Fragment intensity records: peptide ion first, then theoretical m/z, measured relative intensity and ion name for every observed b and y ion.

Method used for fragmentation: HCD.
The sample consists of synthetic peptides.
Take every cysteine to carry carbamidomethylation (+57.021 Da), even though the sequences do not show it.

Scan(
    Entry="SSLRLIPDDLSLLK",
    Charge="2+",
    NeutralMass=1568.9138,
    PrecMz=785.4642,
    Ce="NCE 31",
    x=[147.113,260.197,373.281,444.257,460.313,499.269,555.811,557.341,573.397,599.327,655.869,670.425,688.424,698.432,712.411,882.504,900.504,997.531,1013.588,1110.615,1126.672,1197.647,1310.731,1423.816],
    ab=[52,68,20,9,16,17,16,6,37,28,5,91,17,3,3,38,39,100,5,17,7,55,60,31],
    ion=["y1","y2","y3","b4","y4","b9++","b10++","b5","y5","b11++","b12++","b6","y6","y12++","b13++","b8","y8","b9","y9","b10","y10","b11","b12","b13"]
)

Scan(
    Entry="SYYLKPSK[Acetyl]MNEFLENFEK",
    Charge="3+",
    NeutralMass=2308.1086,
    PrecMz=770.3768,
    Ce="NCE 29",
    x=[147.113,251.103,276.155,414.166,423.224,527.250,537.267,666.309,692.334,779.393,827.893,891.940,926.462,1009.535,1030.014,1055.504,1169.547,1300.588,1654.778],
    ab=[12,92,20,79,14,15,47,72,14,73,53,43,100,16,87,45,40,17,36],
    ion=["y1","b2","y2","b3","y3","b4","y4","y5","b11++","y6","y13++","y14++","y7","b8","y16++","y8","y9","y10","y13"]
)

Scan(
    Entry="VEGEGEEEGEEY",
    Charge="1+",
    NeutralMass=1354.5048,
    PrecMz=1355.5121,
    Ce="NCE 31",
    x=[182.081,229.118,286.140,311.124,415.182,472.204,601.246,626.230,730.289,755.273,859.332,916.353,1045.396,1127.401],
    ab=[19,100,100,37,93,26,85,22,81,26,44,41,41,26],
    ion=["y1","b2","b3","y2","b4","b5","b6","y5","b7","y6","b8","b9","b10","y10"]
)

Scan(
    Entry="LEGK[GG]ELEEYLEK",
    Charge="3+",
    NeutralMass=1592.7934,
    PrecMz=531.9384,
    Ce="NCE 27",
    x=[147.113,243.134,271.650,276.155,276.655,336.172,389.239,392.714,405.698,457.235,462.240,521.756,542.293,552.303,603.288,647.830,671.336,676.341,681.345,740.862,784.420,810.388,913.463,923.472,1042.505,1052.515,1205.568],
    ab=[19,70,3,23,3,6,24,8,2,6,7,3,18,47,2,36,41,100,82,43,16,96,7,37,4,37,5],
    ion=["y1","b2","b4++","y2","y4++","b5++","y3","b6++","y6++","b7++","y7++","b8++","b4","y4","b9++","y9++","b5","y10++","y5","y11++","b6","y6","b7","y7","b8","y8","b9"]
)

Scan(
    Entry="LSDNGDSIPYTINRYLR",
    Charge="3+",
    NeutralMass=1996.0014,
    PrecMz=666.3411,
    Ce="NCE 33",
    x=[175.119,201.123,288.203,316.150,451.266,468.275,549.806,598.333,654.875,698.391,755.904,784.415,841.436,898.950,935.542,942.466,1195.658],
    ab=[14,18,1,3,2,1,2,100,16,82,23,48,48,50,1,56,7],
    ion=["y1","b2","y2","b3","y3","y7++","y8++","y9++","y10++","y11++","y12++","y13++","y14++","y15++","y7","y16++","y9"]
)

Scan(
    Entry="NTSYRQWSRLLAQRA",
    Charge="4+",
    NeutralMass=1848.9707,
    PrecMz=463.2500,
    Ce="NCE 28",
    x=[216.098,374.215,445.252,457.780,462.269,516.623,545.634,550.820,558.336,579.317,614.849],
    ab=[5,3,6,15,8,44,100,9,2,46,4],
    ion=["b2","y3","y4","y8++","y11+++","y12+++","y13+++","y9++","y5","y14+++","y10++"]
)

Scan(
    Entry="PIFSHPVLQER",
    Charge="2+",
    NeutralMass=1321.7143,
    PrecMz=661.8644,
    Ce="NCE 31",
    x=[175.119,211.144,358.213,371.216,432.220,439.746,445.245,483.262,545.304,556.796,582.303,613.338,644.373,741.425,778.425,878.484,891.509,965.516,1112.585,1225.669],
    ab=[13,21,8,3,2,12,6,4,3,22,11,8,4,100,1,18,1,22,29,1],
    ion=["y1","b2","b3","y6++","y3","y7++","b4","y8++","y4","y9++","b5","y10++","y5","y6","b7","y7","b8","y8","y9","y10"]
)

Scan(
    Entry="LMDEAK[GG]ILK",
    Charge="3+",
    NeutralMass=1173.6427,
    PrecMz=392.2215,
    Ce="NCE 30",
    x=[147.113,245.132,260.197,343.732,360.159,373.281,465.766,489.201,531.287,560.238,615.419,686.456,802.376,815.499,915.460,930.525],
    ab=[100,19,60,4,13,50,5,7,5,4,29,50,5,23,2,40],
    ion=["y1","b2","y2","y5++","b3","y3","y7++","b4","y8++","b5","y4","y5","b6","y6","b7","y7"]
)